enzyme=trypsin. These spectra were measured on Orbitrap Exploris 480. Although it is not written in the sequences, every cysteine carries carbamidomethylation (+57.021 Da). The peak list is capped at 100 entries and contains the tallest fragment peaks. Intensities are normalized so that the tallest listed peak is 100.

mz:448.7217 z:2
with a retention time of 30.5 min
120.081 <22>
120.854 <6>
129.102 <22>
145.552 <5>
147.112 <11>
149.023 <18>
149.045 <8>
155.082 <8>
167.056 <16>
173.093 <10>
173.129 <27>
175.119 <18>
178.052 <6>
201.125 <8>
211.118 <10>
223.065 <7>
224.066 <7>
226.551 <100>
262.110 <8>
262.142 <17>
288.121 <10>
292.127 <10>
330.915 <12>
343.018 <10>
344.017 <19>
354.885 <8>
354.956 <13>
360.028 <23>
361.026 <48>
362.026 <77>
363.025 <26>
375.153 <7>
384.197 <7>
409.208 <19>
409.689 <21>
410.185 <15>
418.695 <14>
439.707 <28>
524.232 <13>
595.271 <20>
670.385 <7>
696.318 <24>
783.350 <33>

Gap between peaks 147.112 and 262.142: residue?
Gap of 115.030 observed, consistent with residue mass 115.027 for aspartate (D).

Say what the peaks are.
783.350	y7
173.129	a2
696.318	y6
120.081	F immonium
129.102	y1-H2O
595.271	y5
409.208	y3
262.142	y2
524.232	y4
147.112	y1
288.121	int. TAD
201.125	b2
375.153	int. STAD

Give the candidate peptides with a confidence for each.
LSTADFDK
Reliability: firm

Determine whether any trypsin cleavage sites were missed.
The peptide contains none.

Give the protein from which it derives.
Peptidase A1 domain-containing protein (FOMPIDRAFT_1029561, S8FUX5, Fomitopsis schrenkii), residues 327 to 334.